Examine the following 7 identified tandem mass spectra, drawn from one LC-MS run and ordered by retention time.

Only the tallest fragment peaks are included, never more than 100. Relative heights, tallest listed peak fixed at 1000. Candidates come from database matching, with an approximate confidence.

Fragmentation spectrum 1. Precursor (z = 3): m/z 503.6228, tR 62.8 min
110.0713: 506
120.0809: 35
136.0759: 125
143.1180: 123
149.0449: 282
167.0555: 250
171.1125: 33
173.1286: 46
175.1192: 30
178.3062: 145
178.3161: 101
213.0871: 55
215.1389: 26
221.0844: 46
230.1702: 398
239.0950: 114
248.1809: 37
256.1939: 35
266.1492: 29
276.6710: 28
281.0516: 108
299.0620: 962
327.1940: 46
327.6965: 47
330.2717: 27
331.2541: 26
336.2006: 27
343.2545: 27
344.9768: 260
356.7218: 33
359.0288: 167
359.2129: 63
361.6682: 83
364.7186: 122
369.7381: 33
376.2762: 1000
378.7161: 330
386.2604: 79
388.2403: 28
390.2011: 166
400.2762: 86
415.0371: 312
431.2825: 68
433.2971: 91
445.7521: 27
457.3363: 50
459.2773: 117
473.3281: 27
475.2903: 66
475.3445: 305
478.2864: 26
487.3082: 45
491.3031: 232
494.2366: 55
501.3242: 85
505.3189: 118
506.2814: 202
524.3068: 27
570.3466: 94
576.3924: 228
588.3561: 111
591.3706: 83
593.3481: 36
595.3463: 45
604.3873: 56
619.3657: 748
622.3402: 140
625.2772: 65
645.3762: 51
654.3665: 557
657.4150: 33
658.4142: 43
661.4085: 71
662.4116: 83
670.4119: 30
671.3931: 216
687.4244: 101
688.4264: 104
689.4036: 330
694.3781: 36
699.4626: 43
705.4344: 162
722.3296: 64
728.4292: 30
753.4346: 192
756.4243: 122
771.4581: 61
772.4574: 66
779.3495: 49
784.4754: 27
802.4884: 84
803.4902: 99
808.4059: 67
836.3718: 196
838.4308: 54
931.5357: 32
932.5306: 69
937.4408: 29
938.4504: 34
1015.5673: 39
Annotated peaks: 376.2762 y1 | 491.3031 y2 | 654.3665 y3 | 753.4346 y4 | 445.7521 y5 2+ | 359.2129 b1 | 506.2814 b2 | 619.3657 b3 | 756.4243 b4 | 378.7161 b4 2+ | 478.2864 a2 | 591.3706 a3 | 728.4292 a4 | 110.0713 imm. H | 120.0809 imm. F | 136.0759 imm. Y | 230.1702 intact tag
Best match: [TMT6plex]-EFLHVYDK[TMT6plex] (0.99)
PTMs: a TMT 6/10/11-plex tag on the N-terminus and a TMT 6/10/11-plex tag on K8
Bonds covered: 7 of 7
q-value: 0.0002

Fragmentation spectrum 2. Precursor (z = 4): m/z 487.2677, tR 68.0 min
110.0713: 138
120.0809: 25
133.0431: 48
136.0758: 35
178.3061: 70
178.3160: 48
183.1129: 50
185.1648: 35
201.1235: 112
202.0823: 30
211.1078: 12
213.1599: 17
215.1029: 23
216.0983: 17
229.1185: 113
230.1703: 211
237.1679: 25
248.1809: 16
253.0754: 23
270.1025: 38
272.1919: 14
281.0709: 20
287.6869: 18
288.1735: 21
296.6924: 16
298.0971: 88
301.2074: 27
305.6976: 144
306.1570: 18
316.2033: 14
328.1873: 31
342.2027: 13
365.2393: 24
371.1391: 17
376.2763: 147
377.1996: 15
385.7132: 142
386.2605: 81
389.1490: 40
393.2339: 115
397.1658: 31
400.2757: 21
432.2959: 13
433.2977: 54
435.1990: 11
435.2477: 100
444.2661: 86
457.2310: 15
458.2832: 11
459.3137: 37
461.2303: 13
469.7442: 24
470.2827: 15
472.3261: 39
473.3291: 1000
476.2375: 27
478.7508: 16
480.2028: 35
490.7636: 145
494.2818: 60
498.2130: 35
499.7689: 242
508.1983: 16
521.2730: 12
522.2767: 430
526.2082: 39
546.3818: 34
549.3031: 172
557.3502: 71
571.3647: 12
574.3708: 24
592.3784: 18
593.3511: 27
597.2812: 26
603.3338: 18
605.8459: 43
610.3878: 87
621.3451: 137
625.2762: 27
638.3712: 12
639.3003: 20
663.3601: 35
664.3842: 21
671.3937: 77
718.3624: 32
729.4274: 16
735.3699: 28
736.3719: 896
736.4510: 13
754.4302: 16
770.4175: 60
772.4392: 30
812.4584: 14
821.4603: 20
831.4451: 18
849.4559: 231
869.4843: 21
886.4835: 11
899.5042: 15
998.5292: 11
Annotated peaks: 376.2763 y1 | 473.3291 y2 | 237.1679 y2 2+ | 610.3878 y3 | 305.6976 y3 2+ | 770.4175 y4 | 385.7132 y4 2+ | 869.4843 y5 | 435.2477 y5 2+ | 998.5292 y6 | 499.7689 y6 2+ | 549.3031 y7 2+ | 605.8459 y8 2+ | 663.3601 y9 2+ | 393.2339 b1 | 522.2767 b2 | 621.3451 b3 | 736.3719 b4 | 849.4559 b5 | 592.3784 y3-H2O | 377.1996 y4-NH3 2+ | 490.7636 y6-H2O 2+ | 603.3338 b3-H2O | 718.3624 b4-H2O | 831.4451 b5-H2O | 365.2393 a1 | 494.2818 a2 | 593.3511 a3 | 821.4603 a5 | 185.1648 LV-CO internal | 201.1235 EV-CO internal | 211.1078 EV-H2O internal | 213.1599 LV internal | 215.1029 VD internal | 229.1185 EV internal | 270.1025 C[Carbamidomethyl]H-CO internal | 298.0971 C[Carbamidomethyl]H internal | 328.1873 VDL internal | 342.2027 LVE internal | 371.1391 EVC[Carbamidomethyl]-H2O internal | 389.1490 EVC[Carbamidomethyl] internal | 397.1658 VC[Carbamidomethyl]H internal | 457.2310 EVDL internal | 526.2082 EVC[Carbamidomethyl]H internal | 110.0713 imm. H | 133.0431 imm. C(cam) | 136.0758 imm. Y | 230.1703 intact tag
Best match: [TMT6plex]-YEVDLVEVC[Carbamidomethyl]HPK[TMT6plex] (0.99)
PTMs: a TMT 6/10/11-plex tag on the N-terminus, carbamidomethylation on C9 and a TMT 6/10/11-plex tag on K12
Bonds covered: 11 of 11
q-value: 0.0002

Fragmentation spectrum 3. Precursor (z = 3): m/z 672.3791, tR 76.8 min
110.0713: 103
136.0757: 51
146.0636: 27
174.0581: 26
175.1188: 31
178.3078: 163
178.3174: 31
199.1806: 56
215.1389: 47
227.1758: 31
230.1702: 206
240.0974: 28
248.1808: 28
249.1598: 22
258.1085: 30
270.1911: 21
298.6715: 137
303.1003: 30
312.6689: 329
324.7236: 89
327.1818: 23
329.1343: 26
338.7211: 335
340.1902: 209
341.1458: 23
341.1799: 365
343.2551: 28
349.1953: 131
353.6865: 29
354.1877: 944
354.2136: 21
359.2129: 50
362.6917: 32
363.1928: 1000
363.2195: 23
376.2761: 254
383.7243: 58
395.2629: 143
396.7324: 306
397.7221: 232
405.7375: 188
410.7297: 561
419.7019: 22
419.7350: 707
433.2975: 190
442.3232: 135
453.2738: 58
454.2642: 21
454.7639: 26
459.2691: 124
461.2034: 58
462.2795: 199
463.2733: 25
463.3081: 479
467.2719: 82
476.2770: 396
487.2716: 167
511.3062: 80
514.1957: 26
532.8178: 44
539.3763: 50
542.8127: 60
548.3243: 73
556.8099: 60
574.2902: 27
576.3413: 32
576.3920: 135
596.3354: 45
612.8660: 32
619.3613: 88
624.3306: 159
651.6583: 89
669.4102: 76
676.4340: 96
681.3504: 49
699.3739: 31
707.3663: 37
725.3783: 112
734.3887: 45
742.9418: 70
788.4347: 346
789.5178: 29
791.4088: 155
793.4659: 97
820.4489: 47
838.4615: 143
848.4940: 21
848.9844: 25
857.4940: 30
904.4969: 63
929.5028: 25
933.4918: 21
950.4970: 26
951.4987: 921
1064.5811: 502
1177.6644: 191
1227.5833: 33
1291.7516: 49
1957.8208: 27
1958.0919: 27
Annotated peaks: 376.2761 y1 | 433.2975 y2 | 343.2551 b1 | 442.3232 b2 | 539.3763 b3 | 676.4340 b4 | 338.7211 b4 2+ | 789.5178 b5 | 395.2629 b5 2+ | 556.8099 b7 2+ | 699.3739 b10 2+ | 110.0713 imm. H | 136.0757 imm. Y | 230.1702 intact tag
Best match: [TMT6plex]-LVPHLYC[Carbamidomethyl]IGDANGK[TMT6plex] (0.90)
PTMs: a TMT 6/10/11-plex tag on the N-terminus, carbamidomethylation on C7 and a TMT 6/10/11-plex tag on K14
Bonds covered: 9 of 13
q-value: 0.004

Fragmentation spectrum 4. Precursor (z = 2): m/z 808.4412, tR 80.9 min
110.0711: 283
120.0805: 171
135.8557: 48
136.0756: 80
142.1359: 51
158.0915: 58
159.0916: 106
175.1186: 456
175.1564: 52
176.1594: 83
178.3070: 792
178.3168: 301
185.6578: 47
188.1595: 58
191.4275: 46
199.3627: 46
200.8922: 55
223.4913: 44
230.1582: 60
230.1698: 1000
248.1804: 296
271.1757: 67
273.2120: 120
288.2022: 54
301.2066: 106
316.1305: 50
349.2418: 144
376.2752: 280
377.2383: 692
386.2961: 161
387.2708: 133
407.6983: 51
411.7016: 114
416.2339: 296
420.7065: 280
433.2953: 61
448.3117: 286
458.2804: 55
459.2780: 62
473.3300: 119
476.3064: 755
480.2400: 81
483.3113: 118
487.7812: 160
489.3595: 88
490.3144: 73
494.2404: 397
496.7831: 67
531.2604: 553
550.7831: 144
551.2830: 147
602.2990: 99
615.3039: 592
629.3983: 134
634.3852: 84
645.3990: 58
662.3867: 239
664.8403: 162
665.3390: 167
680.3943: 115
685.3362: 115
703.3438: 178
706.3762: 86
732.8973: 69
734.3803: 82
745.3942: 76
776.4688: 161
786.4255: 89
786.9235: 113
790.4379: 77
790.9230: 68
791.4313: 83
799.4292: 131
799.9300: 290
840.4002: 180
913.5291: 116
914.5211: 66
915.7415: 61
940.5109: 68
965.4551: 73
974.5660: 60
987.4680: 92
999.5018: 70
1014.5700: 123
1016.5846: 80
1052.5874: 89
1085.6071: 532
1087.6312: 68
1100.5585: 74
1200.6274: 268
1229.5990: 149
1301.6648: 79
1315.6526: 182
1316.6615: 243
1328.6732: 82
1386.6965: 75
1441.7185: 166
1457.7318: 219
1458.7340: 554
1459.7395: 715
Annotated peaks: 175.1186 y1 | 288.2022 y2 | 387.2708 y3 | 629.3983 y5 | 776.4688 y6 | 913.5291 y7 | 1014.5700 y8 | 1085.6071 y9 | 1200.6274 y10 | 1315.6526 y11 | 301.2066 b1 | 416.2339 b2 | 531.2604 b3 | 602.2990 b4 | 703.3438 b5 | 840.4002 b6 | 420.7065 b6 2+ | 987.4680 b7 | 494.2404 b7 2+ | 1100.5585 b8 | 550.7831 b8 2+ | 1229.5990 b9 | 615.3039 b9 2+ | 1328.6732 b10 | 664.8403 b10 2+ | 158.0915 y1-NH3 | 271.1757 y2-NH3 | 685.3362 b5-H2O | 411.7016 b6-H2O 2+ | 273.2120 a1 | 799.4292 prec-H2O 2+ | 799.9300 prec-NH3 2+ | 110.0711 imm. H | 120.0805 imm. F | 230.1698 intact tag | 551.2830 b8 2+ iso1 | 665.3390 b10 2+ iso1 | 1316.6615 y11 iso1
Best match: [TMT6plex]-ADDATHFLEVIR (0.99)
PTMs: a TMT 6/10/11-plex tag on the N-terminus
Bonds covered: 11 of 11
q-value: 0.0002

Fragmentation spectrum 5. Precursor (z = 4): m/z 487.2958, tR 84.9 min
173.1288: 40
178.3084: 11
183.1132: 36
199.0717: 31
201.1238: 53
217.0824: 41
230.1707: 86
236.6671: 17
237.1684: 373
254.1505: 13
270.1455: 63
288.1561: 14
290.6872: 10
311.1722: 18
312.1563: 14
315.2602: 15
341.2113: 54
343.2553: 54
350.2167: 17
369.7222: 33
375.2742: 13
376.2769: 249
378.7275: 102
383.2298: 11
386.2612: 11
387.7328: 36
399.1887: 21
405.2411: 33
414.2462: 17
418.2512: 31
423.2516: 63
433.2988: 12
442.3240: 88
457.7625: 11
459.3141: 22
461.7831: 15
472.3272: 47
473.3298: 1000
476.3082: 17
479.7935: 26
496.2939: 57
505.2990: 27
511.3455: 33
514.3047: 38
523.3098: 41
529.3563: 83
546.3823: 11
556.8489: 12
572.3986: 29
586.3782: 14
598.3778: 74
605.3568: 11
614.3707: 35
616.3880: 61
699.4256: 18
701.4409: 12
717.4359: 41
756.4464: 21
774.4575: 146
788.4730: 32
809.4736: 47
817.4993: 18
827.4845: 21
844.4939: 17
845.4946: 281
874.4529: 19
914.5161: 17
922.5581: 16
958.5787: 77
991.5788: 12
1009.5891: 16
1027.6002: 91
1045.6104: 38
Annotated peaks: 376.2769 y1 | 473.3298 y2 | 237.1684 y2 2+ | 572.3986 y3 | 701.4409 y4 | 788.4730 y5 | 343.2553 b1 | 442.3240 b2 | 529.3563 b3 | 616.3880 b4 | 717.4359 b5 | 774.4575 b6 | 845.4946 b7 | 958.5787 b8 | 1045.6104 b9 | 511.3455 b3-H2O | 598.3778 b4-H2O | 699.4256 b5-H2O | 756.4464 b6-H2O | 827.4845 b7-H2O | 1027.6002 b9-H2O | 315.2602 a1 | 817.4993 a7 | 173.1288 LS-CO internal | 183.1132 LS-H2O internal | 199.0717 SE-H2O internal | 201.1238 LS internal | 217.0824 SE internal | 270.1455 SLS-H2O internal | 288.1561 SLS internal | 230.1707 intact tag
Best match: [TMT6plex]-IVSSTGALSLSEVPK[TMT6plex] (0.99)
PTMs: a TMT 6/10/11-plex tag on the N-terminus and a TMT 6/10/11-plex tag on K15
Bonds covered: 14 of 14
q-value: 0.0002

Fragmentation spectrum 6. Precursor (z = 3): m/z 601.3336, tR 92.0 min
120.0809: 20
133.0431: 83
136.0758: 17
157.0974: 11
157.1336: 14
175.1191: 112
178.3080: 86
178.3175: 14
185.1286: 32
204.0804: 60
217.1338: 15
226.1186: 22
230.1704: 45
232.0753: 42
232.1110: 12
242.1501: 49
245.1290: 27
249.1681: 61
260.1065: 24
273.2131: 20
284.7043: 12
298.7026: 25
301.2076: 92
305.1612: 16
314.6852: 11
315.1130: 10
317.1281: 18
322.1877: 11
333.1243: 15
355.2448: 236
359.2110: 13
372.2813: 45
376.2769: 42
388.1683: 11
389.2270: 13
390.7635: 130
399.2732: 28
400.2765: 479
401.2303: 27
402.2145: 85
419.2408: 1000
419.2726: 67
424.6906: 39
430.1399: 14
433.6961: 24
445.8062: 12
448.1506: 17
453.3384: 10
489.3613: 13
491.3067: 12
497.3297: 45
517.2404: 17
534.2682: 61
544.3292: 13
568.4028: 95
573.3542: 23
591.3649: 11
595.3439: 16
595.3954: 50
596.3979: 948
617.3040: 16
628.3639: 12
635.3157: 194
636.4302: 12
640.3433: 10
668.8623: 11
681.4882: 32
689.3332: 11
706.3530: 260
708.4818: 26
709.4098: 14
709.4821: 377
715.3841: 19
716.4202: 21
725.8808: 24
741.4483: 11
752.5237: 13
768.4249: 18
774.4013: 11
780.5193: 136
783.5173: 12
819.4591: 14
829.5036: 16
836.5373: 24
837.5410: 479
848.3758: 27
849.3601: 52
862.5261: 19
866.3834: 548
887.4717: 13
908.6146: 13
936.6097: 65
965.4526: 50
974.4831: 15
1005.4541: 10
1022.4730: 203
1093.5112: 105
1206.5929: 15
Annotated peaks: 175.1191 y1 | 322.1877 y2 | 419.2408 y3 | 534.2682 y4 | 635.3157 y5 | 706.3530 y6 | 866.3834 y7 | 433.6961 y7 2+ | 965.4526 y8 | 1022.4730 y9 | 1093.5112 y10 | 1206.5929 y11 | 301.2076 b1 | 400.2765 b2 | 497.3297 b3 | 596.3979 b4 | 709.4821 b5 | 780.5193 b6 | 837.5410 b7 | 936.6097 b8 | 305.1612 y2-NH3 | 401.2303 y3-H2O | 402.2145 y3-NH3 | 517.2404 y4-NH3 | 617.3040 y5-H2O | 689.3332 y6-NH3 | 848.3758 y7-H2O | 849.3601 y7-NH3 | 424.6906 y7-H2O 2+ | 1005.4541 y9-NH3 | 273.2131 a1 | 372.2813 a2 | 568.4028 a4 | 681.4882 a5 | 752.5237 a6 | 908.6146 a8 | 157.0974 GV internal | 157.1336 LA-CO internal | 185.1286 LA internal | 204.0804 C[Carbamidomethyl]A-CO internal | 217.1338 PF-CO internal | 232.0753 C[Carbamidomethyl]A internal | 232.1110 VC[Carbamidomethyl]-CO internal | 242.1501 LAG internal | 245.1290 PF internal | 260.1065 VC[Carbamidomethyl] internal | 315.1130 C[Carbamidomethyl]AT-H2O internal | 317.1281 GVC[Carbamidomethyl] internal | 333.1243 C[Carbamidomethyl]AT internal | 388.1683 AGVC[Carbamidomethyl] internal | 448.1506 C[Carbamidomethyl]ATD internal | 120.0809 imm. F | 133.0431 imm. C(cam) | 230.1704 intact tag
Best match: [TMT6plex]-AVPVLAGVC[Carbamidomethyl]ATDPFR (0.99)
PTMs: a TMT 6/10/11-plex tag on the N-terminus and carbamidomethylation on C9
Bonds covered: 14 of 14
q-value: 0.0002

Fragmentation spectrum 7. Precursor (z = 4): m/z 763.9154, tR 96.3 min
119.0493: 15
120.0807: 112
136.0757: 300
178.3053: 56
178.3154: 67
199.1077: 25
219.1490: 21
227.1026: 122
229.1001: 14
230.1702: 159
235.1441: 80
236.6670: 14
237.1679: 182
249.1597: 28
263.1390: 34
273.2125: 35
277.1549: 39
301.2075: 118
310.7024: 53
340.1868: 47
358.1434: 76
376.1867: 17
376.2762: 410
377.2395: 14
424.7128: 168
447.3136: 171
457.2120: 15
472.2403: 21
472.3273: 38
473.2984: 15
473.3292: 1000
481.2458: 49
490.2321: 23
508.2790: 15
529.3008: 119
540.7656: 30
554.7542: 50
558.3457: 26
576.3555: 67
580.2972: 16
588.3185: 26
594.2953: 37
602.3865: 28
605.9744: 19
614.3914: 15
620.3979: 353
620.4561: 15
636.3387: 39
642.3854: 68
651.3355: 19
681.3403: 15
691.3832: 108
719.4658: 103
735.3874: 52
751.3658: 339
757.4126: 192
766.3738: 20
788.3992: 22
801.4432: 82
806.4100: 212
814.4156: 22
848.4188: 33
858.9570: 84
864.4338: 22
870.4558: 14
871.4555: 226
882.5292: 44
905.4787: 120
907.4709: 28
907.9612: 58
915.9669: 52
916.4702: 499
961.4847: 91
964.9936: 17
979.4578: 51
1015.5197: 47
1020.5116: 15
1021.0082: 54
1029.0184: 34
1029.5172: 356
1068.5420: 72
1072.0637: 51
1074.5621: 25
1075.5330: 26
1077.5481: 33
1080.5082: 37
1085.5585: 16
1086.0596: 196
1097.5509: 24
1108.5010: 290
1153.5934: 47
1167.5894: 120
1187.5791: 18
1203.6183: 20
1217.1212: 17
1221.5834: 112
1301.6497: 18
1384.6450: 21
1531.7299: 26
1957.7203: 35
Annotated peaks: 376.2762 y1 | 473.3292 y2 | 237.1679 y2 2+ | 620.3979 y3 | 310.7024 y3 2+ | 719.4658 y4 | 882.5292 y5 | 301.2075 b1 | 529.3008 b3 | 642.3854 b4 | 757.4126 b5 | 871.4555 b6 | 1097.5509 b8 | 801.4432 b10 2+ | 858.9570 b11 2+ | 916.4702 b12 2+ | 964.9936 b13 2+ | 1029.5172 b14 2+ | 1086.0596 b15 2+ | 1167.5894 b16 2+ | 1217.1212 b17 2+ | 602.3865 y3-H2O | 907.4709 b12-H2O 2+ | 907.9612 b12-NH3 2+ | 1020.5116 b14-H2O 2+ | 1021.0082 b14-NH3 2+ | 1077.5481 b15-NH3 2+ | 273.2125 a1 | 614.3914 a4 | 199.1077 PE-CO internal | 227.1026 PE internal | 229.1001 PM internal | 235.1441 YV-CO internal | 249.1597 LY-CO internal | 263.1390 YV internal | 277.1549 LY internal | 340.1868 PEL internal | 457.2120 PMID internal | 588.3185 K[TMT6plex]DD internal | 735.3874 FK[TMT6plex]DD internal | 961.4847 PEFK[TMT6plex]DD internal | 120.0807 imm. F | 136.0757 imm. Y | 230.1702 intact tag
Best match: [TMT6plex]-APMIDNPEFK[TMT6plex]DDPELYVFPK[TMT6plex] (0.99)
PTMs: a TMT 6/10/11-plex tag on the N-terminus, a TMT 6/10/11-plex tag on K10 and a TMT 6/10/11-plex tag on K20
Bonds covered: 16 of 19
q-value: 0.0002

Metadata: This sample is of Arabidopsis thaliana origin. Conditions of this sample: strain: Col-4; material: seedlings; genotype: wild type; medium: half-strength Murashige and Skoog, 1% sucrose, agar; fraction: 5. Proteins were cut into peptides with trypsin. The measurements used Orbitrap Fusion Lumos as the mass spectrometer and HCD for fragmentation.